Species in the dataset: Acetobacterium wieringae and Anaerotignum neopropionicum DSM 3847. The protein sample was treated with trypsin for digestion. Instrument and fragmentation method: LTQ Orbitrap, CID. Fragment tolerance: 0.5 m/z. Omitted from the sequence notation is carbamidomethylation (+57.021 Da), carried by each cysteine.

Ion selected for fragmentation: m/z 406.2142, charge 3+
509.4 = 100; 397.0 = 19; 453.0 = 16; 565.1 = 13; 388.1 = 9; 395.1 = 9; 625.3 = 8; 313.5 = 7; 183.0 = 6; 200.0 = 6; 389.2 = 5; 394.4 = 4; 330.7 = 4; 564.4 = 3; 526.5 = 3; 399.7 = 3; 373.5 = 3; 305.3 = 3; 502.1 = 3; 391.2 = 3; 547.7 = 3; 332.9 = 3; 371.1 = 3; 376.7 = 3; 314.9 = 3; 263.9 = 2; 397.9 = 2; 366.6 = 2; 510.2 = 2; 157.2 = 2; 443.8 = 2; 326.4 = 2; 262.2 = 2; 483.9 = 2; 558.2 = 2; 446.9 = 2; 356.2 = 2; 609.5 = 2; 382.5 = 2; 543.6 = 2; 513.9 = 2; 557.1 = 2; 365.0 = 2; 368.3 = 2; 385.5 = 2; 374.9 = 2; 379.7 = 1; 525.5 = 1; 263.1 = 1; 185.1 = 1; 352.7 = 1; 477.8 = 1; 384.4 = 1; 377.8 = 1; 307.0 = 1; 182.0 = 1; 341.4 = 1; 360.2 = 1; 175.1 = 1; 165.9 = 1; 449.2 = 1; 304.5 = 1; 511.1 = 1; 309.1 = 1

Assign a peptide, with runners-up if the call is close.
AQLEDTAGQKR (98%)

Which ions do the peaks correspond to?
200.0 = b2, 330.7 = y6^2+, 388.1 = y7^2+, 453.0 = y8^2+, 509.4 = y9^2+

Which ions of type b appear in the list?
b2.

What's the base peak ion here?
m/z 509.4 corresponds to y9^2+, i.e. the last 9 residues (LEDTAGQKR), charge 2+.